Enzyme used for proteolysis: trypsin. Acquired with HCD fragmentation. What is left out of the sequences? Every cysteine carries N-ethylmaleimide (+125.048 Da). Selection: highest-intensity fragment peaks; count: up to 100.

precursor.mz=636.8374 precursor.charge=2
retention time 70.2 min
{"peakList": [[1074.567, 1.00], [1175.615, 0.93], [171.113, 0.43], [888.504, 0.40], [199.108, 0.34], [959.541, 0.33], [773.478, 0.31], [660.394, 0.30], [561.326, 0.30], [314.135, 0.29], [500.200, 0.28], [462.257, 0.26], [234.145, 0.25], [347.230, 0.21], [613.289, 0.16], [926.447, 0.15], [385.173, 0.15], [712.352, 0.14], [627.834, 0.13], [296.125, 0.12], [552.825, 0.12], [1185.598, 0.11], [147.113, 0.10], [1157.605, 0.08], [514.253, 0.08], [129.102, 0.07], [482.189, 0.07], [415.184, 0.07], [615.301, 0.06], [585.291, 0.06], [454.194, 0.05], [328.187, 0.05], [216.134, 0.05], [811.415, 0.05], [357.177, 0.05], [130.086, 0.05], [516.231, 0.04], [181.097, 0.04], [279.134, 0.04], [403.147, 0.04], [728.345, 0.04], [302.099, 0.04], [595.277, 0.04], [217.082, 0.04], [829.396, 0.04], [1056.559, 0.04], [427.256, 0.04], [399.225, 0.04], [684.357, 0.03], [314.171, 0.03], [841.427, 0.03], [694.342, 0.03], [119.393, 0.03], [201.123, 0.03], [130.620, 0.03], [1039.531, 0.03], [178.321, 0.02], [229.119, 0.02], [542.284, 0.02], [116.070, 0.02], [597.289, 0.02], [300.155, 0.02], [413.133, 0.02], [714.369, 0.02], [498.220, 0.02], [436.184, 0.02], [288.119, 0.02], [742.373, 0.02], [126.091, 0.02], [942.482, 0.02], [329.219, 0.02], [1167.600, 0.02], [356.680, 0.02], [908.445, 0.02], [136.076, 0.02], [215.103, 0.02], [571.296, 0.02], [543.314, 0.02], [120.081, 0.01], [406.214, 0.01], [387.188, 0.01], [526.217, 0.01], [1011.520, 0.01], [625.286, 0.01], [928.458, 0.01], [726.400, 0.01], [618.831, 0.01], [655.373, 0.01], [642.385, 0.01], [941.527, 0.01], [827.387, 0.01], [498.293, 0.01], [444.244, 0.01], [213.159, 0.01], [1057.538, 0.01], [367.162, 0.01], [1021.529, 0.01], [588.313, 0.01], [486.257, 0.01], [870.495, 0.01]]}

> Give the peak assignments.
y1 +K 147.113; y2 +S 234.145; y3 +L 347.230; y4 +D 462.257; y5 +V 561.326; y6 +V 660.394; y7 +L 773.478; y8 +D 888.504; y9 +A 959.541; y10 +D 1074.567; y11 +T 1175.615; y11++ 588.313; b2 +PT 199.108; b3 +D 314.135; b4 +A 385.173; b5 +D 500.200; b6 +L 613.289; b7 +V 712.352; b8 +V 811.415; b9 +D 926.447; b10 +L 1039.531; y1-H2O 129.102; y1-NH3 130.086; y2-H2O 216.134; y3-H2O 329.219; y4-H2O 444.244; y5-H2O 543.314; y6-H2O 642.385; y8-H2O 870.495; y9-H2O 941.527; y10-H2O 1056.559; y10-NH3 1057.538; y11-H2O 1157.605; b2-H2O 181.097; b3-H2O 296.125; b4-H2O 367.162; b5-H2O 482.189; b6-H2O 595.277; b7-H2O 694.342; b9-H2O 908.445; b10-H2O 1021.529; a2 171.113; a4 357.177; a6 585.291; a7 684.357; precursor-H2O++ 627.834; internal LS 201.123; internal LV 213.159; internal VD 215.103; internal TD 217.082; internal DL 229.119; internal TDA 288.119; internal ADL 300.155; internal DAD 302.099; internal VVD 314.171; internal DLV 328.187; internal ADLV 399.225; internal TDAD 403.147; internal DADL 415.184; internal DLVV 427.256

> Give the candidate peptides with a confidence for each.
1. PTDADLVVDLSK (99%)

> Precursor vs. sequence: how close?
m/z (calc) = 636.8377; error = -0.5 ppm.

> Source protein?
Sulfate adenylyltransferase (MET3, A0A061AY81, Rhodotorula toruloides), residues 545 to 556; it is shared, with other genes numbering 1.